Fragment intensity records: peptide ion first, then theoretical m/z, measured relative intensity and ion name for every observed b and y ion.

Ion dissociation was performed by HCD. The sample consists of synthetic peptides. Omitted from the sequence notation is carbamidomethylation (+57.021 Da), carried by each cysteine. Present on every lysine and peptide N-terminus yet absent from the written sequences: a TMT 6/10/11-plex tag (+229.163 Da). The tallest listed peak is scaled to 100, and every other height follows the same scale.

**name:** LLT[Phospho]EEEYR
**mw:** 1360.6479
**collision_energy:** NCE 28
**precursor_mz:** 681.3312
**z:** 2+
                 m/z    RelativeIntensity                  ion
             338.182                  100                   y2
             175.119                   44                   y1
             343.254                   32                   b1
             725.310                   30                   y5
             456.338                   21                   b2
             467.225                   18                   y3
             596.267                   18                   y4
            1024.480                   12                   b6
             895.438                    4                   b5
             766.395                    3                   b4
            1187.543                    3                   b7
             637.352                    2                   b3

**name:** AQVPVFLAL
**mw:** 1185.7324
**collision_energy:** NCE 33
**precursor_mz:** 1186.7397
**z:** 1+
                 m/z    RelativeIntensity                  ion
             429.266                  100                   b2
             528.334                   84                   b3
             301.207                   16                   b1
             724.456                   14                   b5
             871.524                   13                   b6
             984.608                    7                   b7
             625.387                    5                   b4
            1055.645                    4                   b8
             659.413                    3                   y6
             203.139                    1                   y2

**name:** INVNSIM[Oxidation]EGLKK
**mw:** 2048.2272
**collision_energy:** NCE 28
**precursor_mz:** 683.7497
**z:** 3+
                 m/z    RelativeIntensity                  ion
             452.323                  100                 y4++
             343.254                   61                   b1
             757.441                   57                   b5
             457.297                   55                   b2
             376.276                   48                   y1
             556.366                   39                   b3
             670.409                   39                   b4
             870.525                   37                   b6
             903.639                   34                   y4
             853.997                   31                y11++
             516.845                   26                 y5++
             733.534                   22                   y2
            1032.682                   22                   y5
             837.487                   13                b11++
             367.270                   12                 y2++
             423.812                   12                 y3++
             590.362                   12                 y6++
             796.976                   12                y10++
            1673.966                   11                  b11
            1146.603                    8                   b8
             690.420                    7                 y8++
             846.618                    6                   y3
            1179.717                    6                   y6
            1017.560                    5                   b7
             646.904                    2                 y7++

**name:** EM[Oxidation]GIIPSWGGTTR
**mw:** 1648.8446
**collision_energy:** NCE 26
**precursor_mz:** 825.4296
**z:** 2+
                 m/z    RelativeIntensity                  ion
             861.421                  100                   y8
             789.438                   98                   b5
             359.213                   52                   b1
             676.354                   38                   b4
             974.505                   30                   y9
             175.119                   26                   y1
            1144.611                   16                  y11
             506.248                   15                   b2
             677.337                   15                   y6
            1291.646                   11                  y12
             491.257                    9                   y5
             276.167                    6                   y2
             973.523                    6                   b7
            1159.602                    6                   b8
            1087.589                    5                  y10
            1475.740                    4                  b12
            1216.623                    3                   b9
            1374.693                    3                  b11
             434.236                    2                   y4
            1273.645                    2                  b10

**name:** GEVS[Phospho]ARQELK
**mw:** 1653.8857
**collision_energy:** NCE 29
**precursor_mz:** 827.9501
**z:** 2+
                 m/z    RelativeIntensity                  ion
             973.599                  100                   y6
             376.276                   95                   y1
             416.234                   72                   b2
             489.360                   62                   y2
             746.461                   52                   y4
             515.303                   51                   b3
             487.303                   39                 y6++
             640.316                   28                 b9++
             902.562                   21                   y5
             618.402                   18                   y3
             909.439                   16                   b6
            1279.625                   14                   b9

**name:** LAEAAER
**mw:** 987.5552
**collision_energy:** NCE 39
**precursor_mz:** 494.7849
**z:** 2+
                 m/z    RelativeIntensity                  ion
             175.119                  100                   y1
             646.315                   82                   y6
             343.254                   67                   b1
             614.371                   50                   b4
             543.334                   39                   b3
             685.408                   34                   b5
             446.236                   26                   y4
             814.451                   24                   b6
             414.291                   13                   b2
             575.278                    6                   y5
             304.162                    4                   y2
             375.199                    4                   y3

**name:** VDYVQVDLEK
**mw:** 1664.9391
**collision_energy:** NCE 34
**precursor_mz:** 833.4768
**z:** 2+
                 m/z    RelativeIntensity                  ion
             444.266                  100                   b2
             618.402                   56                   y3
             376.276                   55                   y1
             329.239                   39                   b1
             607.329                   34                   b3
             706.397                   28                   b4
            1048.551                   24                   b7
             733.429                   22                   y4
             505.318                   18                   y2
             832.498                   16                   y5
             960.556                   16                   y6
            1222.688                   14                   y8
             933.524                   11                   b6
            1337.715                    9                   y9
            1059.625                    8                   y7
            1290.678                    6                   b9
            1161.635                    4                   b8

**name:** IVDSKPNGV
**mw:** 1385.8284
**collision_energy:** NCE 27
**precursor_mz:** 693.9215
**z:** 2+
                 m/z    RelativeIntensity                  ion
             557.350                  100                   b3
             830.493                   78                   y6
             501.323                   51                 b5++
             343.254                   47                   b1
             644.382                   35                   b4
            1044.589                   28                   y8
             606.871                   22                 b7++
             386.203                   21                   y4
             442.323                   21                   b2
             635.382                   18                 b8++
             945.520                   15                   y7
            1001.640                   11                   b5
             743.461                    5                   y5
             549.850                    4                 b6++

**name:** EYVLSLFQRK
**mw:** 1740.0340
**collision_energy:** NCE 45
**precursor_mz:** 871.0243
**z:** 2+
                 m/z    RelativeIntensity                  ion
             359.213                  100                   b1
             522.276                   83                   b2
             621.345                   51                   b3
             376.276                   47                   y1
             821.461                   30                   b5
             734.429                   29                   b4
            1007.620                    9                   y6
            1120.704                    9                   y7
             934.545                    7                   b6
            1382.836                    7                   y9
             807.504                    6                   y4
            1209.672                    6                   b8
            1081.613                    5                   b7
            1219.772                    5                   y8
             532.377                    4                   y2
            1365.773                    4                   b9
             920.588                    3                   y5
             660.435                    2                   y3